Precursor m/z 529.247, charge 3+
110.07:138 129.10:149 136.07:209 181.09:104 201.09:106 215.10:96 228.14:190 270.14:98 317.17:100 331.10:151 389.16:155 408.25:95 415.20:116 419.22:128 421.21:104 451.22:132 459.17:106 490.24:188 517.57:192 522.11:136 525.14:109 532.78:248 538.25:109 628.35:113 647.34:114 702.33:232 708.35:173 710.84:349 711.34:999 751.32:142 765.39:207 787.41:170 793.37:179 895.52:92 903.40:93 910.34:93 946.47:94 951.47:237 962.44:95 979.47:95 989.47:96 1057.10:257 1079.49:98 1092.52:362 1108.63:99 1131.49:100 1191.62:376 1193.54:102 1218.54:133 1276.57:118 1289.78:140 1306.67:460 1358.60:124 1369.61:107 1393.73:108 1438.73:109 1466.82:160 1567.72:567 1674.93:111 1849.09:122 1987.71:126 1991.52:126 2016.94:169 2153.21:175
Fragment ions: 1358.60 y10, 228.14 b2, 793.37 b6, 979.47 b7, 490.24 b7²⁺, 1092.52 b8, 1191.62 b9, 710.84 b11²⁺, 962.44 b7-NH3, 538.25 b8-NH3²⁺, 702.33 b11-NH3²⁺, 765.39 a6, 110.07 immonium H
Peptide candidates:
#1 LNYQHHWIVDNM(+15.99) | highly likely
Mods: oxidation on M12
Theoretical neutral mass: 1584.7143 Da
Explained intensity: 24%
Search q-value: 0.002
Protein: Transmembrane 9 superfamily member 2 (TM9SF2, Q99805)
Residues: 148-159

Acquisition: Organism: Homo sapiens. Sample details: run type: fraction series; strain: IHW09043; material: HLA-homozygous B lymphoblastoid cells; medium: RPMI with 15% fetal bovine serum and sodium pyruvate; extract: HLA-DQ-bound peptides (SPVL3 antibody affinity eluate); fraction: RP-HPLC fraction 22. Prep note: protease digestion skipped. Instrument | TripleTOF 5600.